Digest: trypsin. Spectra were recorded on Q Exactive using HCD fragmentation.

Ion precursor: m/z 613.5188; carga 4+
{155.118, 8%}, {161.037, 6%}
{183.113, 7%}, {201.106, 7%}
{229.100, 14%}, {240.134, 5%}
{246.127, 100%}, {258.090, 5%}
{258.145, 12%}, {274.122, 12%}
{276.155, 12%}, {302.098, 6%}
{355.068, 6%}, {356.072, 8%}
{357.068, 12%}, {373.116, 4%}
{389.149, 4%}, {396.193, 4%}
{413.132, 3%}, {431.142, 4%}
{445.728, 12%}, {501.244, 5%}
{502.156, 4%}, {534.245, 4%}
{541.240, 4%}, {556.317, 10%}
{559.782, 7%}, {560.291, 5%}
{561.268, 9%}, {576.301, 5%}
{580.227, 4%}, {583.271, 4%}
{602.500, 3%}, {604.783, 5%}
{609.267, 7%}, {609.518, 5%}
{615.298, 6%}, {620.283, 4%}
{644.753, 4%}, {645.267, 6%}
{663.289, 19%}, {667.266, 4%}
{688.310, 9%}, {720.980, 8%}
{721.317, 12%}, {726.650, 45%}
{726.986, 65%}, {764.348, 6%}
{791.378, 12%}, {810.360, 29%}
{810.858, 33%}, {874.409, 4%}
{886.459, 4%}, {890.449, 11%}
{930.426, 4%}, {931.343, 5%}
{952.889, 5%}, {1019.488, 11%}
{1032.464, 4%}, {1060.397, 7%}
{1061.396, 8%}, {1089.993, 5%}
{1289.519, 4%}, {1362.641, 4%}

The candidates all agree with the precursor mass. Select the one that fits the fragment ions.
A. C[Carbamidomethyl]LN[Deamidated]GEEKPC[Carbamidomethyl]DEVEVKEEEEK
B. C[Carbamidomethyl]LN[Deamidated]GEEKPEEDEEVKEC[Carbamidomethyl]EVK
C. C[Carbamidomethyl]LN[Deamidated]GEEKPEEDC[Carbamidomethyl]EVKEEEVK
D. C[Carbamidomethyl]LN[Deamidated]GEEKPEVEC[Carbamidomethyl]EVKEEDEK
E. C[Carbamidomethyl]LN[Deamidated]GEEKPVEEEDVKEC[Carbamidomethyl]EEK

A. Matches (b and y ions) = 18 for A, 8 for B, 8 for C, 9 for D and 9 for E.

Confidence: 0.98
Identified fragments: 276.16 (y2), 534.25 (y4), 663.29 (y5), 791.38 (y6), 396.19 (y6++), 890.45 (y7), 445.73 (y7++), 1019.49 (y8), 559.78 (y9++), 1362.64 (y11), 810.36 (y13++), 874.41 (y14++), 583.27 (y14+++), 688.31 (y17+++), 726.65 (y18+++), 764.35 (y19+++), 274.12 (b2), 389.15 (b3), 258.15 (y2-H2O), 645.27 (y5-H2O), 501.24 (y8-H2O++), 615.30 (y10-H2O++), 930.43 (y15-NH3++), 246.13 (a2), 609.27 (precursor-NH3++++), 258.09 (PC[Carbamidomethyl] internal), 302.10 (N[Deamidated]GE internal), 373.12 (PC[Carbamidomethyl]D internal), 431.14 (N[Deamidated]GEE internal), 609.52 (precursor-NH3++++ isotope), 726.99 (y18+++ isotope), 810.86 (y13++ isotope)